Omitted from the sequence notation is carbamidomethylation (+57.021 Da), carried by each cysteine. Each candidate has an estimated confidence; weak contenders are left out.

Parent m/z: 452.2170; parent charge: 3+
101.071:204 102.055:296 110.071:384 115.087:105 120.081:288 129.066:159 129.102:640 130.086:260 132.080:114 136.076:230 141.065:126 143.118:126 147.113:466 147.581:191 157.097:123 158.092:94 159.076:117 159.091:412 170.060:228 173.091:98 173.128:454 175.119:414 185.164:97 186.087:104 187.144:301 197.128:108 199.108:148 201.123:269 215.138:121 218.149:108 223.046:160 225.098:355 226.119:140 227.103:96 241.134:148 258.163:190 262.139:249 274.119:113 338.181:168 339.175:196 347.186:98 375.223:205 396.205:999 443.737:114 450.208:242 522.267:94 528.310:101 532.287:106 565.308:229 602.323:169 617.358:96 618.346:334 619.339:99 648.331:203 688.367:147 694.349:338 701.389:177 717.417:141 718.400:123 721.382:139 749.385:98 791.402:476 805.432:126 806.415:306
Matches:
#1 HSPQEQSWLDK (secure, 99%)
Modified residues: none | Formula: C59H87N17O20 | Calculated mass: 1353.6313 Da | Mass error: -1.6 ppm | Matched intensity: 28% | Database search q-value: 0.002 | Neutral mass: 1353.629 Da | Order not shown by the fragments: H1-S2, P3-Q4, E5-Q6, S7-W8
Peak annotations: 101.071 (immonium Q), 102.055 (immonium E), 110.071 (immonium H), 129.102 (y1-H2O), 130.086 (y1-NH3), 147.113 (y1), 159.091 (immonium W), 225.098 (b2), 262.139 (y2), 375.223 (y3), 450.208 (b4), 648.331 (y5)

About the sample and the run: The digest was prepared with trypsin. Measured on Q Exactive HF (HCD).